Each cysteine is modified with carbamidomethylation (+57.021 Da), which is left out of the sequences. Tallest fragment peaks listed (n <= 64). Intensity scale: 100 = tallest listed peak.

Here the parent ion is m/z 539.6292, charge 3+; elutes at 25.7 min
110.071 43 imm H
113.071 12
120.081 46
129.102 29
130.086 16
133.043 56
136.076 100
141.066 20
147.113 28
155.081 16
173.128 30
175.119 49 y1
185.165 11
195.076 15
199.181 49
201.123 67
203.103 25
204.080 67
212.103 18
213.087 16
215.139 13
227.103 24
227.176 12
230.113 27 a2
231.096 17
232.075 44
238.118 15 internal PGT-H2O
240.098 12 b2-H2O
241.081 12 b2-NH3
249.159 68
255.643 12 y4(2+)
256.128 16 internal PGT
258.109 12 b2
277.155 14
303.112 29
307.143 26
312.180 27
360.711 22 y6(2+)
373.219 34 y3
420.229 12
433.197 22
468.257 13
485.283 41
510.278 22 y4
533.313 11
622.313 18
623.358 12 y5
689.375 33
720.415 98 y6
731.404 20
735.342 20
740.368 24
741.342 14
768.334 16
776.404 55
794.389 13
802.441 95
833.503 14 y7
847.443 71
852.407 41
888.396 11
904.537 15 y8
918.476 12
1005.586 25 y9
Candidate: QEPGTVTALPLHPTR
Certainty: 0.99
Could also be: n/a
Modifications: none | Monoisotopic mass: 1615.8682 Da | Intensity explained: 23% | Bonds covered: 9 of 14 | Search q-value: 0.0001 | Precursor neutral mass: 1615.866 Da

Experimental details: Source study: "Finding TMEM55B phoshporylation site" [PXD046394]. The sample material stems from Homo sapiens. Conditions of this sample: strain: U2OS; material: cells; genotype: TMEM55B wild type-GFP expression (adenovirus); extract: GFP pull-down, gel band, chymotrypsin digest. Which instrument and fragmentation? Orbitrap Fusion Lumos and HCD.